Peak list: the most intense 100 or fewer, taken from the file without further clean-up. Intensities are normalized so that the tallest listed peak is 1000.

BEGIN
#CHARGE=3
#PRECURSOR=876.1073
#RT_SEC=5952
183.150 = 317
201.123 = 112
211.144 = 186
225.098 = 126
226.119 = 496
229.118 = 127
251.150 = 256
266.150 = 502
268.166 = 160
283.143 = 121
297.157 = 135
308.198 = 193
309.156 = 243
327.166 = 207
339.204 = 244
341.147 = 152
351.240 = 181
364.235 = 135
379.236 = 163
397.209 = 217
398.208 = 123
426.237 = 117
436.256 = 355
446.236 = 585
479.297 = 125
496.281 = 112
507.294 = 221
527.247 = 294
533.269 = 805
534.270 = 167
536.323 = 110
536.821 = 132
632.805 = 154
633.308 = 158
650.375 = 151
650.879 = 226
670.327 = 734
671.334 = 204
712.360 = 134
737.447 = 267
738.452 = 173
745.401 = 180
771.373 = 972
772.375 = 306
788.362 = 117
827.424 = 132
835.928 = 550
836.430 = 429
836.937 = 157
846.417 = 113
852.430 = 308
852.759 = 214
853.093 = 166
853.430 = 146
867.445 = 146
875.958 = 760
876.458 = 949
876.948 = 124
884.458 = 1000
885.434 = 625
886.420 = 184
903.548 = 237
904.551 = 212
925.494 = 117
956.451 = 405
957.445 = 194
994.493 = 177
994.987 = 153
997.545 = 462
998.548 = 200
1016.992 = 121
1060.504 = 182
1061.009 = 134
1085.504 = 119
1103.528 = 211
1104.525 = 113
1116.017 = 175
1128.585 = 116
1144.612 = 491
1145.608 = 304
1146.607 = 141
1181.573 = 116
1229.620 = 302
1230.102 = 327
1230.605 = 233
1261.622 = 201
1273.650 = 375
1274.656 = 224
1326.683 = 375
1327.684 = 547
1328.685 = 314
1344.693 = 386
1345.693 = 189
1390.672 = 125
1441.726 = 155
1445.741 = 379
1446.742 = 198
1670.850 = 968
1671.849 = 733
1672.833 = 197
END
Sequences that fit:
  APPIQSSSGMPQTAEFILTHSPSSR [confident]
Modifications: none
Elemental formula: C113H180N32O38S
Precursor error: +5.5 ppm
Cleavages seen: 16 of 24
Species: Mus musculus
Stretches of unproven order: S7-M10, P11-Q12, P22-R25
Peak labels:
ion	m/z
y8	884.458
y7	771.373
y15	1670.850
y5	533.269
y6	670.327
y15 13C	1671.849
y4	446.236
y15 2+	835.928
y12-H2O 13C	1327.684
b3	266.150
internal PQ	226.119
y10	1144.612
y9	997.545
y15 2+ 13C	836.430
b10	956.451
y12	1344.693
y13	1445.741
y12-H2O	1326.683
y11	1273.650
internal PPIQ	436.256
internal PI-CO	183.150
y12-H2O 13C2	1328.685
y24 3+	852.430
y7 13C	772.375
y10 13C	1145.608
internal PQTAE	527.247
internal PIQ	339.204
internal PQT-H2O	309.156
y11 13C	1274.656
b5	507.294
y24 3+ 13C	852.759
internal PQT	327.166
y6 13C	671.334
y9 13C	998.548
y13 13C	1446.742
internal PPI	308.198
y12 13C	1345.693
internal PI	211.144
y20 2+	1060.504
a4	351.240
y21-NH3 2+	1116.017
y5 13C	534.270
y24 3+ 13C2	853.093
b4	379.236
y15 2+ 13C2	836.937
y24 3+ 13C3	853.430
y10 13C2	1146.607
y20 2+ 13C	1061.009
y15-NH3 2+	827.424
internal HS	225.098
a5	479.297
y19 2+	1016.992
internal PIQS	426.237
b12	1181.573

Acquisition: Taxon: Mus musculus. The sample: genotype: wild type. The protease used was trypsin. Method used for fragmentation: HCD.